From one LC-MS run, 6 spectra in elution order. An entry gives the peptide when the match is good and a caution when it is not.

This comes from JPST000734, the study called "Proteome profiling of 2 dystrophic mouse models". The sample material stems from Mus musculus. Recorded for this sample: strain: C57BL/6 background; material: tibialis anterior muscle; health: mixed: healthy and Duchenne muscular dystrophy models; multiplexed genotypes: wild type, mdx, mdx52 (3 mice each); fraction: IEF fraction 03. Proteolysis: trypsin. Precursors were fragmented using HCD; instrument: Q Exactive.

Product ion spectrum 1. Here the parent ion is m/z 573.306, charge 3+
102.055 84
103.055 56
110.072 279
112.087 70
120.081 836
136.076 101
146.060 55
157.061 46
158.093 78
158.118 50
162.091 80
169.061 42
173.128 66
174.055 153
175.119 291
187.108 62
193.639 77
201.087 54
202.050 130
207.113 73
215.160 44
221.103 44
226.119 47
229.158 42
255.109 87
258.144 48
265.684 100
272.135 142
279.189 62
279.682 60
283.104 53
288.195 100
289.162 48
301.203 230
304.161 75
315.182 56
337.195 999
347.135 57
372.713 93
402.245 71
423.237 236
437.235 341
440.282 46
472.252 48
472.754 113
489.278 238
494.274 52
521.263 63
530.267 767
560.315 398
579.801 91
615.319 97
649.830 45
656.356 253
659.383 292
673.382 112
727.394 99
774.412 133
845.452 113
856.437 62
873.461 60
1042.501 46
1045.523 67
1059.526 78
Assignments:
175.119 → y1 +R
673.382 → y6
337.195 → y6^2+
372.713 → y7^2+ +A
873.461 → y8 +E
437.235 → y8^2+
1045.523 → y10 +GD
845.452 → b7
158.093 → y1-NH3
656.356 → y6-NH3
727.394 → y7-NH3
856.437 → y8-NH3
102.055 → E immonium
112.087 → R-NH3 immonium
Peptide call: (tmt)-SLGVSGDEARTSPGR
How sure: fair, 65%
Could also be: none of these (speculative, 35%)
Precursor neutral mass: 1716.896 Da

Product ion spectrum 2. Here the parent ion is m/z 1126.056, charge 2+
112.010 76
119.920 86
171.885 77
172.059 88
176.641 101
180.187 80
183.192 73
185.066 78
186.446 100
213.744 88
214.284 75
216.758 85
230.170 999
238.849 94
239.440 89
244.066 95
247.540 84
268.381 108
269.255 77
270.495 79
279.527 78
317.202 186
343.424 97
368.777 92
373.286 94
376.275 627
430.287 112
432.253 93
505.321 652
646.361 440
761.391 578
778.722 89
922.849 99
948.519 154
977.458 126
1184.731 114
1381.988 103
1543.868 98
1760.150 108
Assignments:
376.275 → y1 +K(tmt)
505.321 → y2 +E
948.519 → y7
317.202 → b1 +(tmt)-S
430.287 → b2 +L
646.361 → b4 +TD
761.391 → b5 +D
977.458 → b7 +SE
230.170 → cleaved tag
Peptide call: (tmt)-SLTDDSEYYVTAGDEK(tmt)
How sure: firm, 99%
Precursor neutral mass: 2250.097 Da; Stretches of unproven order: T3-D4, S6-E7, V10-D14

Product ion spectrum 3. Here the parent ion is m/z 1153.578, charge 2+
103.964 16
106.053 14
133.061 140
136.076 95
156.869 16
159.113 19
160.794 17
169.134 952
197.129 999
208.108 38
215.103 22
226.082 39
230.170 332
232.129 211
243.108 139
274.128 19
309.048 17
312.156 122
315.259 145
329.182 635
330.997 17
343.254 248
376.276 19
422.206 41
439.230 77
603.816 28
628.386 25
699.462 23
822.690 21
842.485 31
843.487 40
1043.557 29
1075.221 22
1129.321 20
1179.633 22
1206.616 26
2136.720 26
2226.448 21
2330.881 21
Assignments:
133.061 → y1 +N
232.129 → y2 +V
329.182 → y3 +P
343.254 → b1 +(tmt)-I
628.386 → b4 +PST
842.485 → b6 +VD
1043.557 → b8 +SN
1206.616 → b9 +Y
215.103 → y2-NH3
312.156 → y3-NH3
439.230 → y4-H2O
315.259 → a1
136.076 → Y immonium
230.170 → cleaved tag
Peptide call: (tmt)-IPSTVDSNYQQSSVNQPVN
How sure: good, 90%
Precursor neutral mass: 2305.141 Da; Stretches of unproven order: P2-T4, V5-D6, S7-N8, Q10-Q16

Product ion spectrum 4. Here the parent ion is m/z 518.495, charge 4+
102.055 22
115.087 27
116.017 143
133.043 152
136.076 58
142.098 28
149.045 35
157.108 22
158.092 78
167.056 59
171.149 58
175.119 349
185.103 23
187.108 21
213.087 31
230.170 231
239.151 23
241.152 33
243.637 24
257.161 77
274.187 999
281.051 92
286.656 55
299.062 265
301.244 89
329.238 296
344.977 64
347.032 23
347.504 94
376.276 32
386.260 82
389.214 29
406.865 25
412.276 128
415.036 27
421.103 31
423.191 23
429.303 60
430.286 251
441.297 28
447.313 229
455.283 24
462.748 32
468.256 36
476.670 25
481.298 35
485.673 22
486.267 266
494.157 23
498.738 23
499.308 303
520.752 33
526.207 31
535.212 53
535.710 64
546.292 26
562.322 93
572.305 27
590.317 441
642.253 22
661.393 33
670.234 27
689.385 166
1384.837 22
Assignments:
175.119 → y1 +R
274.187 → y2 +V
389.214 → y3 +D
486.267 → y4 +P
243.637 → y4^2+
485.673 → y8^2+
535.212 → y9^2+ +V
642.253 → y11^2+ +VD
329.238 → b1 +(tmt)-V
430.286 → b2 +T
590.317 → b3 +C(cam)
689.385 → b4 +V
157.108 → y1-H2O
158.092 → y1-NH3
257.161 → y2-NH3
468.256 → y4-H2O
476.670 → y8-H2O^2+
526.207 → y9-H2O^2+
412.276 → b2-H2O
572.305 → b3-H2O
301.244 → a1
562.322 → a3
661.393 → a4
187.108 → internal-VS
213.087 → internal-DP
133.043 → C(cam) immonium
230.170 → cleaved tag
535.710 → y9^2+ M+1
Peptide call: (tmt)-VTC(cam)VVVDVSEDDPDVR plus a calcium ion in place of two protons (+37.947 Da), site not determined
How sure: good, 90%
Precursor neutral mass: 2069.951 Da

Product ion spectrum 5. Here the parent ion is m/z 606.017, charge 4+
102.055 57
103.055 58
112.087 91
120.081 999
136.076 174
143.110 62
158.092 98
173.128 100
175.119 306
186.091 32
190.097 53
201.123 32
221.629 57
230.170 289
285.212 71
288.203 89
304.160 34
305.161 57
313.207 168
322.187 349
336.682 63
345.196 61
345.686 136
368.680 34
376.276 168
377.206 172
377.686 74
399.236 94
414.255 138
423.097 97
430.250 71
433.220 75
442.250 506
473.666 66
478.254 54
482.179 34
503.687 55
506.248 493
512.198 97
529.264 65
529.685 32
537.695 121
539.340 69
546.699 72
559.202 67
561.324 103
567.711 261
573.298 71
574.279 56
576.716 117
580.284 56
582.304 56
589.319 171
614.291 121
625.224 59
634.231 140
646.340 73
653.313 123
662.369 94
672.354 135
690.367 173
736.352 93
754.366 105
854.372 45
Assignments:
175.119 → y1 +R
322.187 → y2 +F
614.291 → y4 +YE
512.198 → y7^2+ +NQE(ca)
576.716 → y8^2+ +E
634.231 → y9^2+ +D
377.206 → b1 +(tmt)-M(ox)
506.248 → b2 +E
653.313 → b3 +F
754.366 → b4 +T
158.092 → y1-NH3
305.161 → y2-NH3
433.220 → y3-H2O
503.687 → y7-NH3^2+
567.711 → y8-H2O^2+
625.224 → y9-H2O^2+
442.250 → b2-CH4SO
589.319 → b3-CH4SO
690.367 → b4-CH4SO
736.352 → b4-H2O
478.254 → a2
173.128 → internal-TV-CO
201.123 → internal-TV
102.055 → E immonium
112.087 → R-NH3 immonium
120.081 → F immonium
136.076 → Y immonium
230.170 → cleaved tag
Peptide call: (tmt)-M(ox)EFTVTSLDENQEYEFR and a calcium ion in place of two protons (+37.947 Da), position not fixed by the fragments
How sure: good, 90%
Precursor neutral mass: 2420.039 Da

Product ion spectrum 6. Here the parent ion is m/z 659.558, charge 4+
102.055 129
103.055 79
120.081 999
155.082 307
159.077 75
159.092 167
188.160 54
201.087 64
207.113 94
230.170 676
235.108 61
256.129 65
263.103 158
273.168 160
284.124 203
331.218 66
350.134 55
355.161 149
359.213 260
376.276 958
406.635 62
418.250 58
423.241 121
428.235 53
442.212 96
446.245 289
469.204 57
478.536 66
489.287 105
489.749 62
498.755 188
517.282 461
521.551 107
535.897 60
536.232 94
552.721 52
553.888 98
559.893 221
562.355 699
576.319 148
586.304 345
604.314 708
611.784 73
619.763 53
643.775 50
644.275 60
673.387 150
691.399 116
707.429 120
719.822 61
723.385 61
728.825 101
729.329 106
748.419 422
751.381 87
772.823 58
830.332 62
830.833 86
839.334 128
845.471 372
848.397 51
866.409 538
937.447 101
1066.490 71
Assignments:
376.276 → y1 +K(tmt)
562.355 → y2 +W
691.399 → y3 +E
748.419 → y4 +G
845.471 → y5 +P
423.241 → y5^2+
728.825 → y10^2+
359.213 → b1 +(tmt)-E
446.245 → b2 +S
517.282 → b3 +A
604.314 → b4 +S
751.381 → b5 +F
866.409 → b6 +D
937.447 → b7 +A
1066.490 → b8 +E
273.168 → y2-NH3^2+
673.387 → y3-H2O
611.784 → y8-H2O^2+
719.822 → y10-H2O^2+
428.235 → b2-H2O
586.304 → b4-H2O
848.397 → b6-H2O
331.218 → a1
418.250 → a2
489.287 → a3
576.319 → a4
723.385 → a5
155.082 → internal-PG
159.077 → internal-SA
201.087 → internal-AE
207.113 → internal-SF-CO
235.108 → internal-SF
263.103 → internal-FD
284.124 → internal-PGE
350.134 → internal-SFD
102.055 → E immonium
120.081 → F immonium
159.092 → W immonium
230.170 → cleaved tag
729.329 → y10^2+ M+1
Peptide call: (tmt)-ESASFDAEISEEDIPGEWK(tmt) with a calcium ion in place of two protons (+37.947 Da); the site is not settled
How sure: good, 90%
Precursor neutral mass: 2634.203 Da